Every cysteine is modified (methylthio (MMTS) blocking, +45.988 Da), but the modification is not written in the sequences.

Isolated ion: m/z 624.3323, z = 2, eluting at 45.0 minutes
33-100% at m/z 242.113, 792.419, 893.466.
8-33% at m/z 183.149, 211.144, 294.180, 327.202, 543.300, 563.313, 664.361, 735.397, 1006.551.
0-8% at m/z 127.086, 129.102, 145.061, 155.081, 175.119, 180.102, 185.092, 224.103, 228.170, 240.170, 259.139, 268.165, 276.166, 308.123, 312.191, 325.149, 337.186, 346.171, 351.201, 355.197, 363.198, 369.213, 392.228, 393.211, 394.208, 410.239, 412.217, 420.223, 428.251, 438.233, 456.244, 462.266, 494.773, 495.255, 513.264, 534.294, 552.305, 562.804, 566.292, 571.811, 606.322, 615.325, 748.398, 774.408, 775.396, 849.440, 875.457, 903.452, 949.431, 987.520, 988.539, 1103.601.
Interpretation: SGPLTGATTVSTR (prob. 0.99)
Chemical formula: C51H90N16O20
Precursor mass error: -1.3 ppm
Cleavages seen: 11 of 12
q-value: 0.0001
Species: Marchantia polymorpha
Observed mass: 1246.650 Da
Stretches of unproven order: S1-G2
Fragment matches: 175.119 [y1]; 276.166 [y2]; 363.198 [y3]; 462.266 [y4]; 563.313 [y5]; 664.361 [y6]; 735.397 [y7]; 792.419 [y8]; 893.466 [y9]; 1006.551 [y10]; 1103.601 [y11]; 552.305 [y11++]; 145.061 [b2]; 242.113 [b3]; 355.197 [b4]; 456.244 [b5]; 513.264 [b6]; 259.139 [y2-NH3]; 346.171 [y3-NH3]; 774.408 [y8-H2O]; 775.396 [y8-NH3]; 875.457 [y9-H2O]; 988.539 [y10-H2O]; 494.773 [y10-H2O++]; 543.300 [y11-H2O++]; 571.811 [y12-H2O++]; 224.103 [b3-H2O]; 337.186 [b4-H2O]; 438.233 [b5-H2O]; 495.255 [b6-H2O]; 566.292 [b7-H2O]; 327.202 [a4]; 428.251 [a5]; 615.325 [parent-H2O++]; 127.086 [internal GP-CO]; 155.081 [internal GP]; 183.149 [internal PL-CO]; 211.144 [internal PL]; 268.165 [internal GPL]; 294.180 [internal PLT-H2O]; 312.191 [internal PLT]; 369.213 [internal GPLT]

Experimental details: Sample: Marchantia polymorpha. The sample was digested using trypsin. Fragmentation by HCD; spectra measured on Orbitrap Exploris 480.